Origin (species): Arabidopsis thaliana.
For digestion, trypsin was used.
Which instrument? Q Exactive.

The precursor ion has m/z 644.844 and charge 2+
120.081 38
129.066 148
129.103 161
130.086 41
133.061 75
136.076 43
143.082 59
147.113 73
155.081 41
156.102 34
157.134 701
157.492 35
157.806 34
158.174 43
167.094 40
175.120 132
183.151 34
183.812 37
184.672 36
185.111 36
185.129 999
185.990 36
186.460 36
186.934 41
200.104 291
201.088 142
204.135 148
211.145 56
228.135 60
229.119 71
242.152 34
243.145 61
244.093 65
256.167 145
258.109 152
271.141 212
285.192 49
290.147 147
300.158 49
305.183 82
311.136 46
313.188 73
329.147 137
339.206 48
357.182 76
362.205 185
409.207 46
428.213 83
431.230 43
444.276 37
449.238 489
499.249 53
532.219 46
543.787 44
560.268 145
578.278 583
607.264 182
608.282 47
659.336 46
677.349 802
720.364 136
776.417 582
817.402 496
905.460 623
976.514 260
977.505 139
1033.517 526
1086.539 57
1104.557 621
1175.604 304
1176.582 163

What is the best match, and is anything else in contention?
  IAAGAEVVESGTGK: 99%

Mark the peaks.
int AG 129.066
y1-H2O 129.103
y1-NH3 130.086
int AA 143.082
y1 147.113
a2 157.134
b2 185.129
int AAG 200.104
int AE 201.088
y2 204.135
int EV 229.119
b3 256.167
int GAE 258.109
int AAGA 271.141
a4 285.192
int AEV 300.158
y3 305.183
b4 313.188
int AGAE 329.147
y4 362.205
y5-H2O 431.230
y5 449.238
y6-H2O 560.268
y6 578.278
y7-H2O 659.336
y7 677.349
y8 776.417
y9 905.460
y11 1033.517
y12-H2O 1086.539
y12 1104.557
y13 1175.604

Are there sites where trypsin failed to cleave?
No, none.

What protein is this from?
Putative transferase At4g12130, mitochondrial (At4g12130, Q8L733), residues 318 to 331; number of other genes with the same peptide: 1.

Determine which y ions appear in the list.
y1, y2, y3, y4, y5, y6, y7, y8, y9, y11, y12 and y13.

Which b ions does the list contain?
b2, b3 and b4.